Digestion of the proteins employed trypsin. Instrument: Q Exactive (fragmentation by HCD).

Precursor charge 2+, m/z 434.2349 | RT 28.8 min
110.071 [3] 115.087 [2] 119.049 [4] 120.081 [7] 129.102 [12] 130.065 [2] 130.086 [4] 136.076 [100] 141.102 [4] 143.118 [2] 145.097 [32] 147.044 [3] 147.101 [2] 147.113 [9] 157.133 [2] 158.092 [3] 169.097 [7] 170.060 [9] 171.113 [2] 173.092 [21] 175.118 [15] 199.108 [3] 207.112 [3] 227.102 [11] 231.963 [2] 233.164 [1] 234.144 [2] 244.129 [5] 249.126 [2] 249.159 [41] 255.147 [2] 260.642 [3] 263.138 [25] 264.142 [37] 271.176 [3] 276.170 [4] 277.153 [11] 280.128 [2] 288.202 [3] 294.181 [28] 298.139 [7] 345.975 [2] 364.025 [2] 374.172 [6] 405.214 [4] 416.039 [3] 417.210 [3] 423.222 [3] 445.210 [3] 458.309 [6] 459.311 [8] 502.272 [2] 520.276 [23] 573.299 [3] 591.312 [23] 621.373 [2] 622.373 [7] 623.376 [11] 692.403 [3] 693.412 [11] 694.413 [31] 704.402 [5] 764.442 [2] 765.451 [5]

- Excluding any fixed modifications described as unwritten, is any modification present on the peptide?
  Negative.

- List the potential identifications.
  YLAPEFK - 0.99

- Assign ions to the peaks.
  136.076	imm Y
249.159	a2
294.181	y2
520.276	y4
591.312	y5
129.102	y1-H2O
277.153	b2
227.102	internal-PE
147.113	y1
298.139	internal-APE
120.081	imm F
169.097	internal-AP
374.172	internal-PEF
704.402	y6
130.086	y1-NH3
405.214	y3-H2O
141.102	internal-AP-CO
276.170	y2-H2O
199.108	internal-PE-CO
573.299	y5-H2O
423.222	y3
445.210	internal-APEF
260.642	y4++
280.128	internal-APE-H2O

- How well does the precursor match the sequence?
  Using the theoretical m/z of 434.2342, one obtains an error of +1.7 ppm.